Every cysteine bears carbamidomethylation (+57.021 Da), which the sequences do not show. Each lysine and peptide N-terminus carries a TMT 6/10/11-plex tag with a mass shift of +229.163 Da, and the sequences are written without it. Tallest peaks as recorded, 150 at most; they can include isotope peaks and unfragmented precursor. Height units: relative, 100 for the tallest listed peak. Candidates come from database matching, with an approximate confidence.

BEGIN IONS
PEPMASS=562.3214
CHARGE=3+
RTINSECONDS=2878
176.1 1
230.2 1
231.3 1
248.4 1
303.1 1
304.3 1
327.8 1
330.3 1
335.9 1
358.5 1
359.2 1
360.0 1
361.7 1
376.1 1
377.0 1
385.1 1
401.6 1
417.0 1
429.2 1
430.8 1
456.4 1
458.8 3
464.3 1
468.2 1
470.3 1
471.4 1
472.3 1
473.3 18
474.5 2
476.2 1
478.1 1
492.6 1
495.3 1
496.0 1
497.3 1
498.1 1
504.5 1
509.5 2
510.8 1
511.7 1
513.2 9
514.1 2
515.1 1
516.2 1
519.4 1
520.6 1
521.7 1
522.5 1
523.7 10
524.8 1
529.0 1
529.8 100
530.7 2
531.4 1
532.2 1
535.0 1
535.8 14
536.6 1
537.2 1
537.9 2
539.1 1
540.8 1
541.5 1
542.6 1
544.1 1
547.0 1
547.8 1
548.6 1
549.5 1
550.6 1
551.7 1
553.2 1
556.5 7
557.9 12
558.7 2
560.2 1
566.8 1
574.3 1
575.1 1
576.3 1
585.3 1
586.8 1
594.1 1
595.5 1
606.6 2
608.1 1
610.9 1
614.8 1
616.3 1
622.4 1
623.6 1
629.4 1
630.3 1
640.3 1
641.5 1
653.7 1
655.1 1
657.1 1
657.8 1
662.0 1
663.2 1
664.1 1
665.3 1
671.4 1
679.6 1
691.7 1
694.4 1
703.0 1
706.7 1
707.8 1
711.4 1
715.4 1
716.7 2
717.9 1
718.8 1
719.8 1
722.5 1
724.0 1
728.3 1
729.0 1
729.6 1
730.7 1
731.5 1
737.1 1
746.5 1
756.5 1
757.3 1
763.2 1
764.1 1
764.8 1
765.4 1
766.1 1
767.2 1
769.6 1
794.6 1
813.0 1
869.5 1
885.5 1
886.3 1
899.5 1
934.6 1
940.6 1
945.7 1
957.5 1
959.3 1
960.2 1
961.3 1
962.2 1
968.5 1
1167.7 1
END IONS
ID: EVTKES[Phospho]PK
Match confidence: 0.90
Molecular formula: C63[13C]12H129N13[15N]3O24P; Calculated mass: 1683.9417 Da; Precursor mass error: +0.4 ppm; Intensity explained: 62%; Backbone bonds with an ion: 3 of 7; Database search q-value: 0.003; Species: Mus musculus
Peak labels: 529.8 -> precursor-H3PO4 3+, 473.3 -> y2, 557.9 -> b6-H3PO4 2+, 523.7 -> b5 2+, 556.5 -> precursor-H2O 3+, 458.8 -> b4 2+

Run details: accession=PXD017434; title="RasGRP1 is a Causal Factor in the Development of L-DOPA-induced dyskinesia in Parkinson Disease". Derived from Mus musculus. The study asks how striatal RasGRP1 contributes to L-DOPA-induced dyskinesia in a 6-hydroxydopamine lesioned mouse model of Parkinson disease. Striatum from wild type and RasGRP1 knockout mice treated with L-DOPA was analysed by TMT-labelled phosphoproteomics, with both genotypes multiplexed in each plex. Sample conditions: material: striatum; treatment: L-DOPA; extract: phosphopeptide enrichment (Fe-NTA). Protein digestion was performed with trypsin. Instrument and fragmentation method: Orbitrap Fusion, CID. Fragment tolerance: 0.5 m/z.